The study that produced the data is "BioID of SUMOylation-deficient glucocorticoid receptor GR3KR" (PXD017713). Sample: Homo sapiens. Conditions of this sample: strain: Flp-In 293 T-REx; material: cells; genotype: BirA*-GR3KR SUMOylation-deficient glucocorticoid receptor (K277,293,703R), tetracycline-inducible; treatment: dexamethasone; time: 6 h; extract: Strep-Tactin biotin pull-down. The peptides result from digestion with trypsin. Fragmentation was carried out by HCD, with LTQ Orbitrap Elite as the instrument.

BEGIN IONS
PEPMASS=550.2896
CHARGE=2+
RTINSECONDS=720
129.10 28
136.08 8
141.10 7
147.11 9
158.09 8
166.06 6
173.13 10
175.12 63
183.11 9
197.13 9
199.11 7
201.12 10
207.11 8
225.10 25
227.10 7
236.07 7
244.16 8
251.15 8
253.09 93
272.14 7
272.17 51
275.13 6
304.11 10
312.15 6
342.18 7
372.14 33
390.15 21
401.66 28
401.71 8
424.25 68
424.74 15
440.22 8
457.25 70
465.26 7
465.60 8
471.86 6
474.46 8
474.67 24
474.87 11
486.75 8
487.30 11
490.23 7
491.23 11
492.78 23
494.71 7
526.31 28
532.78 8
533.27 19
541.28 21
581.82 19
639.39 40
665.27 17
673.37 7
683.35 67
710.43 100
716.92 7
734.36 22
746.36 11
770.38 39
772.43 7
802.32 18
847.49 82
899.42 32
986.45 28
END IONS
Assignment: DHHALHLTR
Confidence in the match: high
Runners-up: nothing close
Mods: none | Calculated monoisotopic mass: 1098.5683 Da | Mass error: -3.3 ppm | Explained intensity: 45% | Species: Homo sapiens | Termini: one end was not made by the enzyme | Residues the ladder does not order: H6-T8
What each peak is: 710.43 = y6 | 253.09 = b2 | 847.49 = y7 | 424.25 = y7++ | 175.12 = y1 | 639.39 = y5 | 372.14 = b3-H2O | 526.31 = y4 | 225.10 = a2 | 492.78 = y8++ | 390.15 = b3 | 541.28 = precursor-H2O++ | 158.09 = y1-NH3 | 251.15 = internal LH | 275.13 = internal HH